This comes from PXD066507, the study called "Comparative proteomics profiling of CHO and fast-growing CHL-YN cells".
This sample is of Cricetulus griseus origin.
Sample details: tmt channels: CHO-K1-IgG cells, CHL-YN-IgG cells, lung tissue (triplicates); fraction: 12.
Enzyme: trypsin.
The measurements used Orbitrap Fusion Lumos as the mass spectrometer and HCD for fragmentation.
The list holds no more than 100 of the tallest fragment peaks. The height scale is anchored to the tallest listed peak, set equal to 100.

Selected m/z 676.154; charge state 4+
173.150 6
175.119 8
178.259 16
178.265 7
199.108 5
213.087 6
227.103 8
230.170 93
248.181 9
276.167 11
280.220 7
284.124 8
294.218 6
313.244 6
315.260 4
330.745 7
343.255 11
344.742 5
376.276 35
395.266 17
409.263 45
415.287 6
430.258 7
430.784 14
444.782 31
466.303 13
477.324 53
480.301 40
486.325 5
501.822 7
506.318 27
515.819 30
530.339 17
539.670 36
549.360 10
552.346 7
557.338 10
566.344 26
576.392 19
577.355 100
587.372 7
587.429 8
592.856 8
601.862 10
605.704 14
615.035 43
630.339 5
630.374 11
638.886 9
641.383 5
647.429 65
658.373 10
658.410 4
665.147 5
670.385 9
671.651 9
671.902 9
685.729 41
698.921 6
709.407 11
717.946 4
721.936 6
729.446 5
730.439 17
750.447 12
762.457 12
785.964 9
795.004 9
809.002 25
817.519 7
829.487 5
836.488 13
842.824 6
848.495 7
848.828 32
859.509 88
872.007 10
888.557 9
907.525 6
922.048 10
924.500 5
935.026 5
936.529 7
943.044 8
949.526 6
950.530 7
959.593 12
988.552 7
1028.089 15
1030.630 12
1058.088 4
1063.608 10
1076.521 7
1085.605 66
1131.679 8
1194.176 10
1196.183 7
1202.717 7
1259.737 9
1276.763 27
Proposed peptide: (tmt)-K(tmt)TEAAATAGK(tmt)PEPN(deam)AVTK(tmt)
Match confidence: 0.99
Other candidates: -
Theoretical neutral mass: 2700.5833 Da | Backbone bonds with an ion: 17 of 17 | Observed mass: 2700.587 Da | Order not fixed by the main ion series: none
Fragment ions: int(PE-CO) 199.108, int(PN(deam)) 213.087, int(PE) 227.103, whole tag 230.170, int(PN(deam)A) 284.124, b1^2+ 294.218, b2^2+ 344.742, y1 376.276, b3^2+ 409.263, int(GK(tmt)) 415.287, y6^2+ 430.258, b4^2+ 444.782, y2 477.324, b5^2+ 480.301, int(AGK(tmt)) 486.325, b6^2+ 515.819, b10^3+ 539.670, b7-H2O^2+ 557.338, b7^2+ 566.344, y3 576.392, int(TAGK(tmt)) 587.372, b1 587.429, b8-H2O^2+ 592.856, b8^2+ 601.862, b12^3+ 615.035, b9^2+ 630.374, int(GK(tmt)PE) 641.383, y4 647.429, precursor-H2O^4+ 671.651, precursor-NH3^4+ 671.902, b14^3+ 685.729, b15^3+ 709.407, y9^2+ 721.936, y10^2+ 750.447, y5 762.457, y11^2+ 785.964, b10^2+ 809.002, b3 817.519, y12^2+ 836.488, y6 859.509, y13^2+ 872.007, b4 888.557, y14^2+ 907.525, b12^2+ 922.048, y15^2+ 943.044, b5 959.593, y7 988.552, b14^2+ 1028.089, b6 1030.630, y17^2+ 1058.088, b15^2+ 1063.608, y8 1085.605, b7 1131.679, b8 1202.717, b9 1259.737